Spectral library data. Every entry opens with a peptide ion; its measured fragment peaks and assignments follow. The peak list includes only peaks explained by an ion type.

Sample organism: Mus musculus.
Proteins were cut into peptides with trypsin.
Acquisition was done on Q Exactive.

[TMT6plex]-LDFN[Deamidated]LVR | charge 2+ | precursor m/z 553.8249
[112.087] 83 = immonium R-17
[120.081] 999 = immonium F
[158.092] 88 = y1-17
[175.119] 628 = y1
[230.170] 966 = cleaved tag
[257.158] 67 = y2-17
[315.258] 53 = a1
[343.252] 150 = b1
[387.272] 470 = y3
[430.285] 61 = a2
[458.281] 311 = b2
[485.280] 56 = y4-17
[502.301] 73 = y4
[545.312] 371 = prec-17(2+)
[605.348] 67 = b3
[649.370] 332 = y5
[720.376] 580 = b4
[833.455] 243 = b5
[932.518] 62 = b6
Confidence in the match: near certain, 99%

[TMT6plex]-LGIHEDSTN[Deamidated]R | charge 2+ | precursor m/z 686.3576
[110.072] 309 = immonium H
[175.119] 760 = y1
[230.170] 999 = cleaved tag
[315.258] 116 = a1
[343.253] 117 = b1
[400.274] 217 = b2
[447.745] 103 = b6(2+)
[478.226] 525 = y4
[485.360] 97 = a3
[513.359] 225 = b3
[593.252] 118 = y5
[650.416] 53 = b4
[677.344] 272 = prec-18(2+)
[779.461] 118 = b5
[859.351] 52 = y7
[894.486] 322 = b6
[1029.458] 160 = y9
Confidence in the match: near certain, 99%